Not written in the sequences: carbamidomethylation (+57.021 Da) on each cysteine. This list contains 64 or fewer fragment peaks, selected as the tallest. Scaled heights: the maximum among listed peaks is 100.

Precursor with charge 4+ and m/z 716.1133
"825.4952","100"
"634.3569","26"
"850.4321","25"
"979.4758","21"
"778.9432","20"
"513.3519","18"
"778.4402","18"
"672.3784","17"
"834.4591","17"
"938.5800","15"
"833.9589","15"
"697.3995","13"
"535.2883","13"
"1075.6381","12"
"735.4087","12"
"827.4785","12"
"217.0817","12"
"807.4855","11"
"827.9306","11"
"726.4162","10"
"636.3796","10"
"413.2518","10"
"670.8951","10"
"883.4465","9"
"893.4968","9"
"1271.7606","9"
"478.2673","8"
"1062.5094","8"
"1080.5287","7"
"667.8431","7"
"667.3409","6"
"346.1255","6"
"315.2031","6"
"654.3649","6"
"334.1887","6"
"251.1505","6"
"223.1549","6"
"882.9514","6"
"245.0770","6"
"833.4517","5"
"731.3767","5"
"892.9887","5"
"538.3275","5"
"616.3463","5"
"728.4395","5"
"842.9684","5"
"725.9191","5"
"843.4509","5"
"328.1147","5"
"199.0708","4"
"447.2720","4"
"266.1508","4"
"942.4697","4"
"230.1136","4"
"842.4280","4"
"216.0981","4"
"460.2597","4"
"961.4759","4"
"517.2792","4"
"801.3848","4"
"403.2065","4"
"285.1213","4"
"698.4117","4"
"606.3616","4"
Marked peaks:
199.0708,TD-H2O internal
216.0981,QS internal
217.0817,TD internal
223.1549,HI-CO internal
230.1136,TQ internal
245.0770,DE internal
251.1505,HI internal
315.2031,b_3+
328.1147,TDE-H2O internal
334.1887,PVH internal
346.1255,TDE internal
413.2518,y_7++
447.2720,PVHI internal
460.2597,b_4-H2O+
478.2673,b_4+
513.3519,y_4+
517.2792,b_5-H2O+
535.2883,b_5+
538.3275,y_9++
606.3616,a_6+
616.3463,b_6-H2O+
634.3569,b_6+
636.3796,y_11++
670.8951,y_12-H3PO4++
728.4395,y_6+
735.4087,b_7+
778.4402,y_14-H3PO4++
778.9432,y_14-H3PO4++ iso1
807.4855,y_7-H2O+
825.4952,y_7+
850.4321,b_8+
882.9514,y_15-NH3++
883.4465,y_15-NH3++ iso1
892.9887,y_16-H3PO4++
893.4968,y_16-H3PO4++ iso1
938.5800,y_8+
979.4758,b_9+
1062.5094,b_10-H2O+
1075.6381,y_9+
1080.5287,b_10+
1271.7606,y_11+
Likeliest peptide: KSVYGVTDETQSQS[Phospho]PVHIPSQPIRK
Reliability: very high
Formula: C121H198N35O43P
Matched intensity: 74%
Cleavages seen: 14 of 24
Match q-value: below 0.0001
Organism: Mus musculus
Neutral mass: 2860.424 Da
Order not fixed by the main ion series: K1-V3, Q11-S14, P15-V16, S20-Q21, P22-K25

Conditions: The sample was sourced from Mus musculus. Sample conditions: strain: C57; material: sensorimotor cortex homogenate; treatment: alpha-synuclein preformed fibrils; time: 3 months post-injection; extract: phosphopeptide enrichment (PolyMAC). For digestion, trypsin was used. Tandem mass spectra were obtained on Orbitrap Fusion Lumos by means of HCD fragmentation.